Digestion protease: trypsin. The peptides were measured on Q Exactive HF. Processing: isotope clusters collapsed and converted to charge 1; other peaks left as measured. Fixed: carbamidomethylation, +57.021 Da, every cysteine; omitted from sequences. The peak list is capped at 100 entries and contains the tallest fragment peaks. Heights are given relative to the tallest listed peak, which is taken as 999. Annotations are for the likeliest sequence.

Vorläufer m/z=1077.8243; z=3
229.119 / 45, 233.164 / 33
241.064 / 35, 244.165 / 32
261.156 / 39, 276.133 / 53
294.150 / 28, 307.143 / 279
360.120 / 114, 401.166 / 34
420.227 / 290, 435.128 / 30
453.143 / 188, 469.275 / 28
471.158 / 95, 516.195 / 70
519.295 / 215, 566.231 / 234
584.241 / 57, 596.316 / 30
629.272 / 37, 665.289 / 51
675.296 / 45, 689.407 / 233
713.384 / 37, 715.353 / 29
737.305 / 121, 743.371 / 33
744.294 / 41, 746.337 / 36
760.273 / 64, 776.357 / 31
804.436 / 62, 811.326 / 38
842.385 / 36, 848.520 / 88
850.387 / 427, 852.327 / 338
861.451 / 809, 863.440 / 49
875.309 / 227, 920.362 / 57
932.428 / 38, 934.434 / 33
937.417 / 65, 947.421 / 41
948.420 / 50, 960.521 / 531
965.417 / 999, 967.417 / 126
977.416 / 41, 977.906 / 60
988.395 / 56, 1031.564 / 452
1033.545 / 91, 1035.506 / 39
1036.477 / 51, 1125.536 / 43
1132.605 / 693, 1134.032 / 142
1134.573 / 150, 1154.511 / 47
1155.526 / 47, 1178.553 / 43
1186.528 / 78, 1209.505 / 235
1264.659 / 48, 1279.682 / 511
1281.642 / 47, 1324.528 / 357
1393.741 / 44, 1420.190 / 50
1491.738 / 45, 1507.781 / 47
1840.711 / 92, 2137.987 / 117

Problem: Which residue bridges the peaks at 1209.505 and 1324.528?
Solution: Peak-to-peak difference 115.023; matches aspartate (D), residue mass 115.027.

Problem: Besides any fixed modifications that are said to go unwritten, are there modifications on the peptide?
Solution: Yes, this peptide carries oxidation on M10.

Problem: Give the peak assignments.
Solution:
307.143	y(2) +CK
420.227	y(3) +L
519.295	y(4) +V
689.407	y(6) +GI
804.436	y(7) +D
861.451	y(8) +G
960.521	y(9) +V
1031.564	y(10) +A
1132.605	y(11) +T
1279.682	y(12) +F
1507.781	y(14) +DL
1134.032	y(21)++
852.327	b(7)
965.417	b(8) +L
1209.505	b(10) +PM(ox)
1324.528	b(11) +D
920.362	b(16)++
1125.536	y(21)-NH3++
937.417	a(8)
229.119	internal DL
360.120	internal PM(ox)D
401.166	internal DPST
516.195	internal PSTDD
737.305	internal PDCQHV

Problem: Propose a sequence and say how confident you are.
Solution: DPDCQHVLPM(ox)DPSTDDLFTAVGDGIVLCK
Match probability: 98%

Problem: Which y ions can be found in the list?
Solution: y2, y3, y4, y6, y7, y8, y9, y10, y11, y12, y14 and y21.